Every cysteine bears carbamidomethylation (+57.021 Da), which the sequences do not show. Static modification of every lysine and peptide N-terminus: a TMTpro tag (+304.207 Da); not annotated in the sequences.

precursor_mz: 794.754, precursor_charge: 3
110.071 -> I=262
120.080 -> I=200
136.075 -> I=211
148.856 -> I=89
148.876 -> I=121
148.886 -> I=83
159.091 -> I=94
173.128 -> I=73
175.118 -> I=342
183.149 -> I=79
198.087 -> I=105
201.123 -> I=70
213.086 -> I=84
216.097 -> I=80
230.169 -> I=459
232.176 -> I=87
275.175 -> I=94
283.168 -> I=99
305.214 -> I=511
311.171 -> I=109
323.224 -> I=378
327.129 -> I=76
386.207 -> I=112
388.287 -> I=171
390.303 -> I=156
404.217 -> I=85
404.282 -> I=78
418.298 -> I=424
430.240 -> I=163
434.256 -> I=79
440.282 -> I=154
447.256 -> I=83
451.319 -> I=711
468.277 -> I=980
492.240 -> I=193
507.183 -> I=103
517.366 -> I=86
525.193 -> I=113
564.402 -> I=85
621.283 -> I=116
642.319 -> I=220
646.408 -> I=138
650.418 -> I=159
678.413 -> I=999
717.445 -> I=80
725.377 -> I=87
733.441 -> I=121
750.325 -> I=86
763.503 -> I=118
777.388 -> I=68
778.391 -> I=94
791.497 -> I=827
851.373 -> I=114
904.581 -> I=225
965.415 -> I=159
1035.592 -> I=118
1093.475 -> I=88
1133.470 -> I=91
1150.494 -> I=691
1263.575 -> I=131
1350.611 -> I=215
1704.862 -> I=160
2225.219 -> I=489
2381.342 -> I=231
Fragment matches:
m/z 136.075: Imm-Y
m/z 173.128: int SI-CO
m/z 175.118: y1
m/z 198.087: int QS-H2O
m/z 201.123: int SI
m/z 216.097: int QS
m/z 305.214: whole tag
m/z 440.282: a1
m/z 468.277: b1
m/z 492.240: y4
m/z 621.283: y5
m/z 650.418: a3
m/z 678.413: b3
m/z 750.325: y6
m/z 763.503: a4
m/z 791.497: b4
m/z 851.373: y7
m/z 904.581: b5
m/z 965.415: y8
m/z 1093.475: y9
m/z 1133.470: y10-NH3
m/z 1150.494: y10
m/z 1263.575: y11
m/z 1350.611: y12
Likeliest peptide: YPLLLQSIGQNTEESTER
ID confidence: 0.99
Modified residues: only the fixed ones | Bonds covered: 14 of 17 | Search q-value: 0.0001 | Species: Mus musculus | Observed mass: 2381.240 Da | Residues whose order the peaks leave open: P2-L3, S15-E17

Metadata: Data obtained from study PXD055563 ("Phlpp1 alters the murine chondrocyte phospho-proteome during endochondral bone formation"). The biological source of the sample is Mus musculus. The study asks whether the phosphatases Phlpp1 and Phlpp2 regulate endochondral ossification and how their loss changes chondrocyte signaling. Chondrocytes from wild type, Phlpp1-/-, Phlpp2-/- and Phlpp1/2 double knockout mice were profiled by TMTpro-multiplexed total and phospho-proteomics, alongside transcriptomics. Conditions of this sample: material: chondrocytes; extract: total protein (unenriched); fraction: 12. Digest: trypsin. The experiment used Orbitrap Fusion Lumos as its mass spectrometer.